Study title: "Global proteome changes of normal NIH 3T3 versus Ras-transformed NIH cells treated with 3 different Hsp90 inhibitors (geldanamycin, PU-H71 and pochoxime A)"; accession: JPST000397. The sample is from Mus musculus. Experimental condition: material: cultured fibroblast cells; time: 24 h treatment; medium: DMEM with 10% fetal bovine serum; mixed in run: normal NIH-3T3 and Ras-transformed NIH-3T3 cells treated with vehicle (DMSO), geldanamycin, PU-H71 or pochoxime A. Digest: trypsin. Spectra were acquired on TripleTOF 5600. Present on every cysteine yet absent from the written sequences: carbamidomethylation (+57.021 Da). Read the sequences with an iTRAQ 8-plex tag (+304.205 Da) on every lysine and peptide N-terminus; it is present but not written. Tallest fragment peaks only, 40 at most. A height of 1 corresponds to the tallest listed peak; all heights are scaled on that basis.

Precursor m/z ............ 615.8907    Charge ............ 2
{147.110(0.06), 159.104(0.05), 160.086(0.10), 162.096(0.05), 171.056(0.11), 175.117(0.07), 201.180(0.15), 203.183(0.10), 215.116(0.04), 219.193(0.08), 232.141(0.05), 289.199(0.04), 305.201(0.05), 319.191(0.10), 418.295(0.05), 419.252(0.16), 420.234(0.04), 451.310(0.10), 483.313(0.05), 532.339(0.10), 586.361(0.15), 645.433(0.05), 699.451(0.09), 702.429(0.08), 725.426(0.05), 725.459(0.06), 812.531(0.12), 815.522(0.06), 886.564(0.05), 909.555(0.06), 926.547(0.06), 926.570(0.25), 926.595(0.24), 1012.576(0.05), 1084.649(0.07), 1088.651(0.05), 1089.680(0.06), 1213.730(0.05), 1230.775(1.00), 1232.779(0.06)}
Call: NLLGLALGR, very high
PTMs: only the fixed ones; Precursor error: -7.6 ppm; Bonds covered: 7 of 8; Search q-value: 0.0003; Taxon: Mus musculus; Precursor neutral mass: 1229.767 Da; Order taken from the database: G4-L5
Labelled peaks: 175.117 (y1); 215.116 (y2-NH3); 232.141 (y2); 419.252 (b1); 532.339 (b2); 586.361 (y6); 645.433 (b3); 699.451 (y7); 812.531 (y8); 815.522 (b5); 886.564 (b6); 1230.775 (p)